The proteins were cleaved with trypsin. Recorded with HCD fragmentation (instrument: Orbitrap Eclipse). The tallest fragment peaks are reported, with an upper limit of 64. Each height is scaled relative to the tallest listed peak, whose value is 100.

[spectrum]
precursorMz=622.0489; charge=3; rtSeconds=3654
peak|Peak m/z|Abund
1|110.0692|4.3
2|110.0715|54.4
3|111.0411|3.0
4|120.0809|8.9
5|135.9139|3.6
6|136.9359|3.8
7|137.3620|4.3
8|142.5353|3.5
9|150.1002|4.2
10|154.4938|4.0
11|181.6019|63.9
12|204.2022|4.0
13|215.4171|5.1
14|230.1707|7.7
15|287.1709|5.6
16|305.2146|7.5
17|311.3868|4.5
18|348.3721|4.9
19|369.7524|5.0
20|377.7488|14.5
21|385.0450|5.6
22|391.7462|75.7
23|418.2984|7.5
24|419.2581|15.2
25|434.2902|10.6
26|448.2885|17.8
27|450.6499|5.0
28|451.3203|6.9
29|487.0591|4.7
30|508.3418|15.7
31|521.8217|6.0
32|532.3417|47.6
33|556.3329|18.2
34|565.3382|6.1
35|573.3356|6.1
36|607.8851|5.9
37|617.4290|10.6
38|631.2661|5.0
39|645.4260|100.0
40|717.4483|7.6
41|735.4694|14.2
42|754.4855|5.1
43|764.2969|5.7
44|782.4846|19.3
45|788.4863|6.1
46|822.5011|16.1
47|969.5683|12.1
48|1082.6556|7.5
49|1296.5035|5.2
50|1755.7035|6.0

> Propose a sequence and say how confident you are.
(+304.21)-NLLHLFSINGK(+304.21)
Estimated confidence: confident, 99%

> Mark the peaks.
| m/z | ion |
|---|---|
| 645.4260 | b3 |
| 391.7462 | b4++ |
| 110.0715 | imm H |
| 532.3417 | b2 |
| 782.4846 | b4 |
| 556.3329 | b7-H2O++ |
| 448.2885 | b5++ |
| 822.5011 | y5 |
| 508.3418 | y2 |
| 419.2581 | b1 |
| 735.4694 | y4 |
| 969.5683 | y6 |
| 434.2902 | y1-NH3 |
| 617.4290 | a3 |
| 120.0809 | imm F |
| 305.2146 | intact tag |
| 1082.6556 | y7 |
| 451.3203 | y1 |
| 565.3382 | b7++ |
| 521.8217 | b6++ |
| 754.4855 | a4 |